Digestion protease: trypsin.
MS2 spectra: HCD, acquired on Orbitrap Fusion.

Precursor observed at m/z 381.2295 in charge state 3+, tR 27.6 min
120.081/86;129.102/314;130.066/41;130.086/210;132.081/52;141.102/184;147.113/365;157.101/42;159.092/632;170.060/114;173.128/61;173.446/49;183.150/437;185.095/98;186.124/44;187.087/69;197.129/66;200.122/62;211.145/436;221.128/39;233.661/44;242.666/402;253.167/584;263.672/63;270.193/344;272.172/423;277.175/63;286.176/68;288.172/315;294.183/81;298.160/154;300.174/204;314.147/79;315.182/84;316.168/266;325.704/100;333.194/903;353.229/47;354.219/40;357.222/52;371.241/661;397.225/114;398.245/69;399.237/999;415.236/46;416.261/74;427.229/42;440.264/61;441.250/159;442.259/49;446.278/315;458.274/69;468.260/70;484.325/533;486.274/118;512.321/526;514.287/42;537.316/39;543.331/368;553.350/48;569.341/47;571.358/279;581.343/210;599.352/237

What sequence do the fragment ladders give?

The precursor ion (m/z 381.2295, charge 3+) has a neutral mass of 1140.667 Da.

y ions, from the C-terminus, starting at water plus a proton (19.018):
y1 147.113: +128.095 = K
y2 333.194: +186.081 = W
y3 446.278: +113.084 = L/I
y4 543.331: +97.053 = P
From the last y ion up to MH+: 598.34 = an open gap

b ladder as read from the N-terminus, with a proton (1.007) as the base:
b2 270.193: +269.186 = a mass that would fit L/I + R
b3 399.237: +129.044 = E
b4 512.321: +113.084 = L/I
b5 599.352: +87.031 = S

The steps fix <269.186>ELSPLWK, where a mass stands for residues that they leave open. Leu and Ile weigh the same, so both are written L.

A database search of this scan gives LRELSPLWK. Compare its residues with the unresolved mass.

269.186: LR, 269.185 by calculation
Its calculated mass is 1140.666 Da, and the precursor gives 1140.667.

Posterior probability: 99%
Fragment assignments: y1 (147.113), y2 (333.194), y3 (446.278), y4 (543.331), y4++ (272.172), b2 (270.193), b3 (399.237), b3++ (200.122), b4 (512.321), b5 (599.352), y1-H2O (129.102), y1-NH3 (130.086), y2-H2O (315.182), y2-NH3 (316.168), b2-NH3 (253.167), b5-H2O (581.343), a3 (371.241), a4 (484.325), a5 (571.358), int(PL-CO) (183.150), int(SP) (185.095), int(PL) (211.145), int(LW) (300.174), int(PLW) (397.225), imm. W (159.092)